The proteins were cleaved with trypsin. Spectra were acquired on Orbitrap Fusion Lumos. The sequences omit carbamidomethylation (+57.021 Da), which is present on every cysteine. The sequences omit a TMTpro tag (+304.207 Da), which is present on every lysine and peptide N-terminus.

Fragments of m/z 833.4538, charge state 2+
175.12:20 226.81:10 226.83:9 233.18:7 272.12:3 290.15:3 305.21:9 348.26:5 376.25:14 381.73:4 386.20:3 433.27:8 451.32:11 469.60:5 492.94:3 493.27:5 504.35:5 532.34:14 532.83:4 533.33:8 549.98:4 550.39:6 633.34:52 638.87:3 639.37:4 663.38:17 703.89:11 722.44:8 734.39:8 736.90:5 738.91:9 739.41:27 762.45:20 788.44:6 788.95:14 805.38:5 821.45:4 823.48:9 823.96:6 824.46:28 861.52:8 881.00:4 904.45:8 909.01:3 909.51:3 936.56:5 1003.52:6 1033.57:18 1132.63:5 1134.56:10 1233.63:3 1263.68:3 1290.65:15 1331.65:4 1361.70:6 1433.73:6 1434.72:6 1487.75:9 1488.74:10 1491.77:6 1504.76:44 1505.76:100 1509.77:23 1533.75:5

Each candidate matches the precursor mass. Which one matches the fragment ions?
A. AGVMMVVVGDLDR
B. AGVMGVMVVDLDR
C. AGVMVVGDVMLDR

Select C (AGVMVVGDVMLDR). Number of matched b and y ions: 12 for A, 12 for B and 19 for C.

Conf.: confident, 99%
Ion assignments:
- y1, 175.12
- int. VGD, 272.12
- y2, 290.15
- tag ion, 305.21
- a1, 348.26
- b1, 376.25
- y3-NH3, 386.20
- b2, 433.27
- a3, 504.35
- b3, 532.34
- y5, 633.34
- b4, 663.38
- b5, 762.45
- y7, 805.38
- b6, 861.52
- y8, 904.45
- y9, 1003.52
- b8, 1033.57
- b9, 1132.63
- y10, 1134.56
- y11, 1233.63
- b10, 1263.68
- y12, 1290.65
- b12, 1491.77